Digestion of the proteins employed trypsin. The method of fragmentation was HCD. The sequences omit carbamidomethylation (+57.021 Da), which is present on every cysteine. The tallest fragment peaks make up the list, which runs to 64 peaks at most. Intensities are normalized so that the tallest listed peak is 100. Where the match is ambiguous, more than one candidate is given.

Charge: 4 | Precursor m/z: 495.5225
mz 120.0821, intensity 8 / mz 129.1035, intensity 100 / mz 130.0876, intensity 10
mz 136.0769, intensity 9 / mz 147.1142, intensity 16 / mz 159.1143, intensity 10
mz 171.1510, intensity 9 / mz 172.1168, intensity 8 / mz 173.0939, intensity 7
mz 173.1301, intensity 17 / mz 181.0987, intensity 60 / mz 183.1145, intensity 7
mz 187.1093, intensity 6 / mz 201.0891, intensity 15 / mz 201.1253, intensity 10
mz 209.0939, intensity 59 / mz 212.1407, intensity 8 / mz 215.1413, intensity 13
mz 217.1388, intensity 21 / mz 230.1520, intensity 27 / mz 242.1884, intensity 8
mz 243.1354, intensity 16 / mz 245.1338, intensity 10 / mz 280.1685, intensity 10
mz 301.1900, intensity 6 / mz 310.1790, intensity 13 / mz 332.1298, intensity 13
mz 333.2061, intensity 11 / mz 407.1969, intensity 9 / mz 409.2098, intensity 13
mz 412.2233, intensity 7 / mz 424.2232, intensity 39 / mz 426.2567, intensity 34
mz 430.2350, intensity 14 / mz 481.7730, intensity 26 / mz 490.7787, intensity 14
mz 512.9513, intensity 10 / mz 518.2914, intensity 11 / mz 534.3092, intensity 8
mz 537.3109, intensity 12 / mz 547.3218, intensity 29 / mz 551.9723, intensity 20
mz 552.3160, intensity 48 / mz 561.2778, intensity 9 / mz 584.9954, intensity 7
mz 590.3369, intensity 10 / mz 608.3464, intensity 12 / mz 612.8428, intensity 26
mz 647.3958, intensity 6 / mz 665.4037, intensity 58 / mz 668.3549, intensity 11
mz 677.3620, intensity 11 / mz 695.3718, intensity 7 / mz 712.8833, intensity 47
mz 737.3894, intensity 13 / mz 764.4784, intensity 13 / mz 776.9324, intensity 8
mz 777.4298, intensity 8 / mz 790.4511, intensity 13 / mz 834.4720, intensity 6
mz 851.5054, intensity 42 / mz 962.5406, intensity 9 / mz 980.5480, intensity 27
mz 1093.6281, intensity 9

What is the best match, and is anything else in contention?
  EPVTKAEMLESVIKNYK [99%]

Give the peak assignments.
y1-18 (129.1035); y1-17 (130.0876); imm. Y (136.0769); y1 (147.1142); internal SV-28 (159.1143); internal AE-28 (173.0939); internal VT-28 (173.1301); internal VT-18 (183.1145); internal SV (187.1093); internal AE (201.0891); internal VT (201.1253); b2-18 (209.0939); internal TK-18 (212.1407); internal LE-28 (215.1413); internal ML-28 (217.1388); internal TK (230.1520); internal IK (242.1884); internal LE (243.1354); internal ML (245.1338); internal TKA (301.1900); y2 (310.1790); internal AEM (332.1298); y5(2+) (333.2061); y3-17 (407.1969); b4-18 (409.2098); y3 (424.2232); y7(2+) (426.2567); internal TKAE (430.2350); y8-18(2+) (481.7730); y8(2+) (490.7787); y13(3+) (518.2914); y4-18 (534.3092); b5-18 (537.3109); y9(2+) (547.3218); y14(3+) (551.9723); y4 (552.3160); y15(3+) (584.9954); b6-18 (608.3464); y10(2+) (612.8428); y5 (665.4037); y11-18(2+) (668.3549); y11(2+) (677.3620); y12(2+) (712.8833); b7-18 (737.3894); y6 (764.4784); y13(2+) (776.9324); y13(2+) iso1 (777.4298); y7-17 (834.4720); y7 (851.5054); y8-18 (962.5406); y8 (980.5480); y9 (1093.6281)

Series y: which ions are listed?
y1, y2, y3, y4, y5, y6, y7, y8, y9, y10, y11, y12, y13, y14 and y15.

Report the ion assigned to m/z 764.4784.
m/z 764.4784 = y6; the last 6 residues (VIKNYK), charge 1+.

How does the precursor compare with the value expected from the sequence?
The m/z should be 495.5184 in theory, so the error is +8.3 ppm.